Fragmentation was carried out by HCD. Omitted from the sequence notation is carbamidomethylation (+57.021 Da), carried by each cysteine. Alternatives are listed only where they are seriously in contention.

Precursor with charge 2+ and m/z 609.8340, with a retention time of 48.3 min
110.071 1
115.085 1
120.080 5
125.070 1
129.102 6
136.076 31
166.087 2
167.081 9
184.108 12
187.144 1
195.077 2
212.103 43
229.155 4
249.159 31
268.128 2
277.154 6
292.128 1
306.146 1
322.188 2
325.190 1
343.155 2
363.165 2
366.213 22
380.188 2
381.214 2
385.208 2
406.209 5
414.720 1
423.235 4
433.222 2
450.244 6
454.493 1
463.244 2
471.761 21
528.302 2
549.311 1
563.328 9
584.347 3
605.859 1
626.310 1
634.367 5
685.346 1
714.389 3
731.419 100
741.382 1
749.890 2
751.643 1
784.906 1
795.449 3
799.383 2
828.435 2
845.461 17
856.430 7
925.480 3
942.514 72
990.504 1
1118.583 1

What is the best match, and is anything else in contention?
YLPNPALQRF
Confidence: almost certain

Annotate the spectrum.
120.080 = imm F, 136.076 = imm Y, 166.087 = y1, 184.108 = internal-PN-CO, 212.103 = internal-PN, 249.159 = a2, 277.154 = b2, 322.188 = y2, 366.213 = y6 2+, 414.720 = y7-NH3 2+, 423.235 = y7 2+, 433.222 = y3-NH3, 450.244 = y3, 463.244 = y8-NH3 2+, 471.761 = y8 2+, 528.302 = y9 2+, 563.328 = y4, 634.367 = y5, 714.389 = y6-NH3, 731.419 = y6, 828.435 = y7-NH3, 845.461 = y7, 925.480 = y8-NH3, 942.514 = y8

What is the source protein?
Cytochrome P450 1A2 (CYP1A2, P05177), residues 244 to 253.

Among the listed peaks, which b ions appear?
b2.

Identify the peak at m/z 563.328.
You are looking at y4 at m/z 563.328, which corresponds to the last 4 residues (LQRF), charge 1+.

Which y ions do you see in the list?
y1, y2, y3, y4, y5, y6, y7, y8 and y9.